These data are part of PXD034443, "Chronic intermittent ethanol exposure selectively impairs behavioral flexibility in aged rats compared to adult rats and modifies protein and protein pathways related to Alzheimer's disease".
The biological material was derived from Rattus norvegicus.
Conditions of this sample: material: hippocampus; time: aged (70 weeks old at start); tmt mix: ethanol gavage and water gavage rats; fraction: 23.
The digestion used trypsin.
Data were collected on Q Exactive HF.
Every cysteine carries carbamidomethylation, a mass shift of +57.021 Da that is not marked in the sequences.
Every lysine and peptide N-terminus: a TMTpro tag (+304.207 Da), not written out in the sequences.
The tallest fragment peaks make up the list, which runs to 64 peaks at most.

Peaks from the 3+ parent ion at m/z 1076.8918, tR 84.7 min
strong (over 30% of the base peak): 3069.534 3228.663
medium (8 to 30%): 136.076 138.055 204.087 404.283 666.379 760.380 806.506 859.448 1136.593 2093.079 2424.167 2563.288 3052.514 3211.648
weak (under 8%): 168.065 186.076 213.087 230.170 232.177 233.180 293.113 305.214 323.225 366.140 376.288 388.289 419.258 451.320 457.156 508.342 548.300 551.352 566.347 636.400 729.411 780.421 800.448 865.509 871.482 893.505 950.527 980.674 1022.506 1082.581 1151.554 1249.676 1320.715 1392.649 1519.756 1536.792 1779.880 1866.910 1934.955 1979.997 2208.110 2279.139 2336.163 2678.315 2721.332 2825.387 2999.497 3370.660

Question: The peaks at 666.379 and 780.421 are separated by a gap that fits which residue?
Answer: The spacing of 114.042 matches asparagine (N), whose residue mass is 114.043.

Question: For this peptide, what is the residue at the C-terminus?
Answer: K = lysine.

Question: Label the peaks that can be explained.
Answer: 451.320 (y1 +K); 508.342 (y2 +G); 636.400 (y3 +Q); 806.506 (y5 +GL); 1320.715 (y9); 1536.792 (y11 +SE); 1866.910 (y15); 1979.997 (y16 +L); 2093.079 (y17 +L); 2208.110 (y18 +D); 2279.139 (y19 +A); 2336.163 (y20 +G); 2563.288 (y22 +NI); 2678.315 (y23 +N(+0.98)); 2825.387 (y24 +F); 404.283 (b1 +V); 551.352 (b2 +F); 666.379 (b3 +N(+0.98)); 780.421 (b4 +N); 893.505 (b5 +I); 950.527 (b6 +G); 1136.593 (b8 +AD); 1249.676 (b9 +L); 2721.332 (b23); 1519.756 (y11-NH3); 760.380 (y11-NH3++); 376.288 (a1); 865.509 (a5); 3228.663 (parent); 305.214 (whole tag)

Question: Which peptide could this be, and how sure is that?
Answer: VFN(+0.98)NIGADLLSGGESENREDGLQGK (98%)